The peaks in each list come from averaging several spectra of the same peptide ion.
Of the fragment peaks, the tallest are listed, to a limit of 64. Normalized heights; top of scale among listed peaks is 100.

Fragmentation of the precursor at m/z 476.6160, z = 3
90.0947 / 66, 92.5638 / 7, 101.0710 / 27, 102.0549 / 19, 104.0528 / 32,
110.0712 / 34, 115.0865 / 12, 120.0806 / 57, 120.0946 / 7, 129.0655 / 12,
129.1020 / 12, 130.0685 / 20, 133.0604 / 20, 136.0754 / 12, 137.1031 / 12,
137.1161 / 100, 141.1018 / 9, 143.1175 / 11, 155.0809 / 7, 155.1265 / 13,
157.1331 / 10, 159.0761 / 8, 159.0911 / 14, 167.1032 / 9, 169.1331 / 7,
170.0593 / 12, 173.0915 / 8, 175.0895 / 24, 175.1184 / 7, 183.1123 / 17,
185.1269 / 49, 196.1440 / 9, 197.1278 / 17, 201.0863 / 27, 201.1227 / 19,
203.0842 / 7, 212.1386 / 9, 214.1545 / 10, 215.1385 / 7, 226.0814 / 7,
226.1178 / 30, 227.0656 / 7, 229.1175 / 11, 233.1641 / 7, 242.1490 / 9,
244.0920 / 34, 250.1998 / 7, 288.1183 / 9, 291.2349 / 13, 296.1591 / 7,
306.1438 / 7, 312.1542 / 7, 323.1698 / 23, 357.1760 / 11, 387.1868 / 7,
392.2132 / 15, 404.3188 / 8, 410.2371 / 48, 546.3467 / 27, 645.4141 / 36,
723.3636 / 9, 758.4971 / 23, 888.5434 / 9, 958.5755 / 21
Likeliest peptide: LDQLAEIVK[Label:13C(6)15N(2)]PQR[Label:13C(6)15N(4)]
Match confidence: 99%
Chemical formula: C50[13C]12H108N12[15N]6O19
Explained intensity: 26%
Backbone bonds with an ion: 8 of 11
Protein match: Ribosome-binding ATPase YchF (ychF, P0ABU2)
Location: 51-62
Taxon: Escherichia coli
Residues the ladder does not order: L1-D2, A5-E6, P10-Q11
Peaks accounted for: {"y1": 185.1269, "y3": 410.2371, "y4": 546.3467, "y5": 645.4141, "y6": 758.4971, "y8": 958.5755, "b2": 229.1175, "b3": 357.1760, "y2-NH3": 296.1591, "a2": 201.1227, "Imm-Q": 101.0710, "Imm-E": 102.0549}

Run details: The analysed material came from Escherichia coli. For these spectra the fragmentation method was HCD.